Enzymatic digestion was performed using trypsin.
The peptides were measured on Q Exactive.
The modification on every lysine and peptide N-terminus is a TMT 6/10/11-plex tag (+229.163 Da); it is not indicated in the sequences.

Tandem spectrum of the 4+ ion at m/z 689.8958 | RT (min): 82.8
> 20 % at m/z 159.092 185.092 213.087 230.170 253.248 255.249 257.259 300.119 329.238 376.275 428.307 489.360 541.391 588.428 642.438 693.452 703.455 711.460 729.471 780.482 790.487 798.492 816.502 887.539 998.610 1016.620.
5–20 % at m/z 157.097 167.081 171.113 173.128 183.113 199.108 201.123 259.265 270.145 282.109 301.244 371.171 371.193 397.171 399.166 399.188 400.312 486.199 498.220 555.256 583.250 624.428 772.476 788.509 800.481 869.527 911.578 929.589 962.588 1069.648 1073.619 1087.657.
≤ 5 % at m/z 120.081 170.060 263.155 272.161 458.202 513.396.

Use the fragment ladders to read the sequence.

A precursor at m/z 689.8958 with charge 4+ means a neutral mass of 2755.554 Da.

y ladder (C-terminus first), start = water + proton (19.018):
y1 376.275: +357.257 = K(+229.16)
y2 489.360: +113.085 = L/I
y3 588.428: +99.068 = V
y4 703.455: +115.027 = D
y5 790.487: +87.032 = S
y6 887.539: +97.052 = P
y7 1073.619: +186.080 = W
MH+ - last y ion: 1682.94 = an unresolved gap

In the b series, reading runs from the N-terminus and begins at a proton (1.007):
b1 329.238: +328.231 = V with the terminal +229.16
b2 428.307: +99.069 = V
b3 541.391: +113.084 = L/I
b4 642.438: +101.047 = T
b5 729.471: +87.033 = S
b6 816.502: +87.031 = S
b7 929.589: +113.087 = L/I
b8 1016.620: +87.031 = S
b9 1087.657: +71.037 = A

b 1087.657 plus y 1073.619 differs from the neutral mass plus two protons by 596.29 = an unresolved gap

Sequence with mass gaps: VVLTSSLSA<596.29>WPSDVLK. I and L are not distinguished.

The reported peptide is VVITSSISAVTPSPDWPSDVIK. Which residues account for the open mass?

Gap 596.29 -> VTPSPD (596.281)
Its calculated mass is 2755.541 Da, and the precursor gives 2755.554.

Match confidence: secure
Marked peaks: 887.539 [y6]; 489.360 [y2]; 376.275 [y1]; 798.492 [b6-H2O]; 541.391 [b3]; 816.502 [b6]; 642.438 [b4]; 428.307 [b2]; 998.610 [b8-H2O]; 711.460 [b5-H2O]; 159.092 [Imm-W]; 729.471 [b5]; 588.428 [y3]; 790.487 [y5]; 300.119 [SPD internal]; 230.170 [tag ion]; 213.087 [PD internal]; 1016.620 [b8]; 185.092 [PS internal]; 329.238 [b1]; 703.455 [y4]; 911.578 [b7-H2O]; 397.171 [PSPD internal]; 399.166 [PDW internal]; 1069.648 [b9-H2O]; 157.097 [PS-CO internal]; 282.109 [SPD-H2O internal]; 201.123 [SI internal]; 624.428 [b4-H2O]; 371.171 [WPS internal]; 1073.619 [y7]; 301.244 [a1]; 869.527 [y6-H2O]; 929.589 [b7]; 399.188 [PSDV internal]; 173.128 [SI-CO internal]; 788.509 [a6]; 486.199 [SPDW internal]; 772.476 [y5-H2O]; 199.108 [TP internal]; 167.081 [PS-H2O internal]; 171.113 [AV internal]; 1087.657 [b9]; 583.250 [PSPDW internal]; 183.113 [SI-H2O internal]; 400.312 [a2]; 272.161 [ISA internal]; 513.396 [a3]